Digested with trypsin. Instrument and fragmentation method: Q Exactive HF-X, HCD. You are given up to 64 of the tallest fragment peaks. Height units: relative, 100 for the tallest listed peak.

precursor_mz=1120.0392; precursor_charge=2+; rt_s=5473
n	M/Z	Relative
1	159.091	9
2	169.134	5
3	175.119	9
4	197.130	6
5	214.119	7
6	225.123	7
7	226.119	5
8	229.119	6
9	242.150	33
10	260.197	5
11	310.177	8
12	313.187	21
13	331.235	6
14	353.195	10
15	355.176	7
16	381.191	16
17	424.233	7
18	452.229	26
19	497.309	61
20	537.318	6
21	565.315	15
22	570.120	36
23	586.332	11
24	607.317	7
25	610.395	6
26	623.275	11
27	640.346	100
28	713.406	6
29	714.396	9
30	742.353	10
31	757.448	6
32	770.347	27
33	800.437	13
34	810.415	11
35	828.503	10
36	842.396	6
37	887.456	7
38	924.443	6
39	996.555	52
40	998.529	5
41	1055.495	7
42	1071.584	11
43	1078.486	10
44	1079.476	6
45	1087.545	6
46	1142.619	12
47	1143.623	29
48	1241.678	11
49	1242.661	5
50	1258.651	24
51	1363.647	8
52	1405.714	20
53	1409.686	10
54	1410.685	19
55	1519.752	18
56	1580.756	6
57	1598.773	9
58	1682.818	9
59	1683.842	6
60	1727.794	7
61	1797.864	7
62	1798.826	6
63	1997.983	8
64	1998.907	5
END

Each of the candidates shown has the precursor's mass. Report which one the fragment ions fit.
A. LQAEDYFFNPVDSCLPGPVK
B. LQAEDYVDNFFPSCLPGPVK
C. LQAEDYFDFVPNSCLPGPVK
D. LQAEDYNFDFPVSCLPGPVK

Pick D, LQAEDYNFDFPVSCLPGPVK.

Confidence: near certain, 99%
Peak assignments:
497.309,y5+
610.395,y6+
713.406,y7+
800.437,y8+
996.555,y10+
1143.623,y11+
1258.651,y12+
1405.714,y13+
1519.752,y14+
1682.818,y15+
1797.864,y16+
242.150,b2+
313.187,b3+
225.123,b2-NH3+